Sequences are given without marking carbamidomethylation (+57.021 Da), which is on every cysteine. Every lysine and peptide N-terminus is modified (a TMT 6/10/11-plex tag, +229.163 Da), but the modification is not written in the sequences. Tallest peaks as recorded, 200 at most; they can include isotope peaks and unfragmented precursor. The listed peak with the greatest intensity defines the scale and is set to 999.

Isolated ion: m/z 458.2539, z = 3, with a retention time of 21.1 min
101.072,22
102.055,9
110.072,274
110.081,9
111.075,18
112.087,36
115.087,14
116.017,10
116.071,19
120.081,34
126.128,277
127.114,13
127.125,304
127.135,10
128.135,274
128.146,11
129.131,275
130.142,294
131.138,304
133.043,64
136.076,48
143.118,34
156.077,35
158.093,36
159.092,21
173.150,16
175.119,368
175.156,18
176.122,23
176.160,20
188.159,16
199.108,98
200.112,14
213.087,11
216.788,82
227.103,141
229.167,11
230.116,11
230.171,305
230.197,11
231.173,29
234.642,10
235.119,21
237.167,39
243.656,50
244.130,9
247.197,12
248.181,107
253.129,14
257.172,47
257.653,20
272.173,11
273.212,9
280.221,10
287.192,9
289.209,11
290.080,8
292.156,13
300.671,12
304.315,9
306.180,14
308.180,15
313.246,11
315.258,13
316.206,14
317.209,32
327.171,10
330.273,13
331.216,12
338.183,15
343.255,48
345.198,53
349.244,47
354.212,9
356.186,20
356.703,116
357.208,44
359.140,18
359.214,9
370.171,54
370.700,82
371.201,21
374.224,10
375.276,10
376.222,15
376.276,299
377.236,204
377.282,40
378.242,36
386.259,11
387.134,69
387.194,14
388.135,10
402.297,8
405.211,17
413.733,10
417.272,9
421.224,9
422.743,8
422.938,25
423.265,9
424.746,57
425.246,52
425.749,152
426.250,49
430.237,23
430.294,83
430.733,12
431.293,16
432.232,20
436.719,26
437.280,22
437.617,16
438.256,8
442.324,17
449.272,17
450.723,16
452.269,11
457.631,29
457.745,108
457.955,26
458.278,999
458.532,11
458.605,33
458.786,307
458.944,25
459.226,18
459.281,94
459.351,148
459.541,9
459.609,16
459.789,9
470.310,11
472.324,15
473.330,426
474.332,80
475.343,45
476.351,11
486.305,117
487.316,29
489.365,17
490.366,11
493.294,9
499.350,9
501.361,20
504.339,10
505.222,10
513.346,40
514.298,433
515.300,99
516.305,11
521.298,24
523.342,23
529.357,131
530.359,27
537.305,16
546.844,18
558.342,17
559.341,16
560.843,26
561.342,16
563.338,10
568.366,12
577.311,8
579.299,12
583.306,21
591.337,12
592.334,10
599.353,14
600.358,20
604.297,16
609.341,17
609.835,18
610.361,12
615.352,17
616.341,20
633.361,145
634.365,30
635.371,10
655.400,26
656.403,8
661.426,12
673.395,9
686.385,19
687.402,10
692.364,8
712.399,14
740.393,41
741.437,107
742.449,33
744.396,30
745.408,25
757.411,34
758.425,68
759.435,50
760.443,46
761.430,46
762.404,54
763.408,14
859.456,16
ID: FHPECPK [secure]
Elemental formula: C57[13C]8H99N13[15N]2O15S
Calculated monoisotopic mass: 1371.7375 Da
Mass error: +1.7 ppm
Share of listed intensity explained: 48%
Bond coverage: 6 of 6
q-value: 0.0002
Protein match: UTP6 small subunit processome component (Utp6, F1M805)
Location: 171-177
Neutral mass: 1371.740 Da
Fragment annotation: 102.055 = imm E; 110.072 = imm H; 111.075 = imm H iso1; 120.081 = imm F; 126.128 = reporter ion; 127.125 = reporter ion; 127.135 = reporter ion; 128.135 = reporter ion; 129.131 = reporter ion; 130.142 = reporter ion; 131.138 = reporter ion; 133.043 = imm C(cam); 199.108 = int PE-CO; 200.112 = int PE-CO iso1; 227.103 = int PE; 230.171 = whole tag; 231.173 = whole tag iso1; 235.119 = int HP; 237.167 = y2++; 257.653 = b2++; 290.080 = int EC; 306.180 = b3++; 349.244 = a1; 370.700 = b4++; 371.201 = b4++ iso1; 376.276 = y1; 377.236 = b1; 377.282 = y1 iso1; 378.242 = b1 iso1; 387.134 = int PEC; 388.135 = int PEC iso1; 421.224 = y5-H2O++; 430.237 = y5++; 473.330 = y2; 474.332 = y2 iso1; 486.305 = a2; 514.298 = b2; 515.300 = b2 iso1; 516.305 = b2 iso2; 615.352 = y3-H2O; 633.361 = y3; 634.365 = y3 iso1; 635.371 = y3 iso2; 712.399 = a4; 740.393 = b4; 744.396 = y4-H2O; 762.404 = y4; 763.408 = y4 iso1; 859.456 = y5

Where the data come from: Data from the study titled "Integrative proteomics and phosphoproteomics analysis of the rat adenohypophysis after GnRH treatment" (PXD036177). This one is from Rattus norvegicus. Experimental condition: material: adenohypophysis; multiplexed conditions: negative control and GnRH (gonadorelin) treated. The sample was digested using trypsin. The instrument in this experiment was Q Exactive HF; ions were fragmented by HCD.